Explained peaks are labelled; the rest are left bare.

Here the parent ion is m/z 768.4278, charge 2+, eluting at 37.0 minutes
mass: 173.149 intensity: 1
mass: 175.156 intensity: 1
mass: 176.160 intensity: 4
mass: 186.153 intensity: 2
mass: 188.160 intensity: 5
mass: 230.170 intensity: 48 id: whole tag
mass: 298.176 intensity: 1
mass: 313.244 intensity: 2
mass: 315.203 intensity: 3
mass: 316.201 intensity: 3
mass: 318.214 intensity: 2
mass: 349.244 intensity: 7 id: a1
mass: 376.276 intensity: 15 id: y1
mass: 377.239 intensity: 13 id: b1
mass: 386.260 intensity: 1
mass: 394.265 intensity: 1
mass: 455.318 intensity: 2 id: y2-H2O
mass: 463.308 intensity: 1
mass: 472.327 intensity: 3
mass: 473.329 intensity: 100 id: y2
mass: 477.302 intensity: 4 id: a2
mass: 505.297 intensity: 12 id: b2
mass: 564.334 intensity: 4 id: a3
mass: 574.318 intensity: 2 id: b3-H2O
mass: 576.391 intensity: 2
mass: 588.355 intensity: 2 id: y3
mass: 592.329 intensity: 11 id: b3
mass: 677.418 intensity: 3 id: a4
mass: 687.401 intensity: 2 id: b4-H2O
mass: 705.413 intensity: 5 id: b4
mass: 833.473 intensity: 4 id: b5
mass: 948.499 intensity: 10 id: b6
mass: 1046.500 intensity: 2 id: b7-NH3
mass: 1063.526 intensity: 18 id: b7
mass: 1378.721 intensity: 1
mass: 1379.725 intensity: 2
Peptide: (+229.16)-FQSLQDDPK(+229.16)
Posterior probability: 99%
Could also be: none close
Calculated monoisotopic mass: 1534.8397 Da
Intensity explained: 88%
Source protein: Nebulin (Neb, A0A571BF58)
Position in protein: 1097-1105
Cleavage: one end was not made by the enzyme
Stretches of unproven order: none

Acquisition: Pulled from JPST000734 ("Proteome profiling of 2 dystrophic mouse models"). Organism: Mus musculus. Recorded for this sample: strain: C57BL/6 background; material: tibialis anterior muscle; health: mixed: healthy and Duchenne muscular dystrophy models; time: 80 weeks of age; multiplexed genotypes: wild type, mdx, mdx52 (3 mice each); fraction: IEF fraction 35. Digestion was done with trypsin. Instrument used: Q Exactive. Fragmentation used: HCD.